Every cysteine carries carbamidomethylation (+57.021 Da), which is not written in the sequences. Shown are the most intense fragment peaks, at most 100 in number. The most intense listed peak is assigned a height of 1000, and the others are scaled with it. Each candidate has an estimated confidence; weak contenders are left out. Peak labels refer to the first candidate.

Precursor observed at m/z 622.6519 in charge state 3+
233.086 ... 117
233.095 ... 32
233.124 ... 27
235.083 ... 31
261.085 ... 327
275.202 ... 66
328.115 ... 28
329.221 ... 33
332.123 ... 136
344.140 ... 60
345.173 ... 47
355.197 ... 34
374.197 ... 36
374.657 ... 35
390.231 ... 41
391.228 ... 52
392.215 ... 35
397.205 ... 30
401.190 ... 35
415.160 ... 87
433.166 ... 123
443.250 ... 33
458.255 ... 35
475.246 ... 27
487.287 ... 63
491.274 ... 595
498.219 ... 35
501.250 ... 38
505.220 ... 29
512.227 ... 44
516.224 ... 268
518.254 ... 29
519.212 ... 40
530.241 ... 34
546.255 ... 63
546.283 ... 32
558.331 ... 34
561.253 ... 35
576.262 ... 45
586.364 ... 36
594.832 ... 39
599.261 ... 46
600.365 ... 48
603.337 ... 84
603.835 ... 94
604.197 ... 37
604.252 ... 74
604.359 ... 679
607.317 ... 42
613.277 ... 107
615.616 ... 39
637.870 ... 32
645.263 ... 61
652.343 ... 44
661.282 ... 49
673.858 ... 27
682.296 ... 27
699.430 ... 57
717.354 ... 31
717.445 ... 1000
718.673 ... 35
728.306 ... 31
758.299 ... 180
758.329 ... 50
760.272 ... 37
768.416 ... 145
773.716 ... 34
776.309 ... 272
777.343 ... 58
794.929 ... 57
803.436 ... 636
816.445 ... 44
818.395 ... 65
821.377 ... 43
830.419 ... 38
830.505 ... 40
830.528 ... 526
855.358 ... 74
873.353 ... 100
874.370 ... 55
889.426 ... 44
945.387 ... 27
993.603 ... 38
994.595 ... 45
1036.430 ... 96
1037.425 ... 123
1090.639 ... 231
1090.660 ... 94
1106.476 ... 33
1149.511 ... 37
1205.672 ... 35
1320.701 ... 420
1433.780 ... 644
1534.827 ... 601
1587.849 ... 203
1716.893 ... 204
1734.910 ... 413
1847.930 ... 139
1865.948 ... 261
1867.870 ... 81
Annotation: {"717.445": "y6", "604.359": "y5", "1433.780": "y12", "803.436": "y14^2", "1534.827": "y13", "491.274": "y4", "830.528": "y7", "1320.701": "y11", "1734.910": "y15", "261.085": "b2", "776.309": "b7", "1865.948": "p", "1716.893": "y15-H2O", "1587.849": "y14-H2O", "758.299": "b7-H2O", "332.123": "b3", "1037.425": "b9 iso1", "433.166": "b4", "873.353": "b8", "1036.430": "b9", "1090.660": "y9", "603.835": "y10^2 iso1", "415.160": "b4-H2O", "603.337": "y10^2", "855.358": "b8-H2O", "275.202": "y2", "546.255": "b5", "487.287": "PYIL internal", "699.430": "y6-H2O", "794.929": "y14-NH3^2", "661.282": "b6", "345.173": "TDK internal", "652.343": "y11-NH3^2", "390.231": "y3", "594.832": "y10-NH3^2", "993.603": "y8", "1149.511": "b10", "1205.672": "y10", "458.255": "ITDK internal", "443.250": "LITD internal", "233.095": "a2", "328.115": "DDP internal"}
Best hit: MEATLDDPYILITDKK (prob. 0.99)
Elemental formula: C83H136N18O28S
Precursor error: -8.2 ppm
Backbone bonds with an ion: 14 of 15
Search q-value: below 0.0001
Order not fixed by the main ion series: none

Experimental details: The sample was digested using trypsin.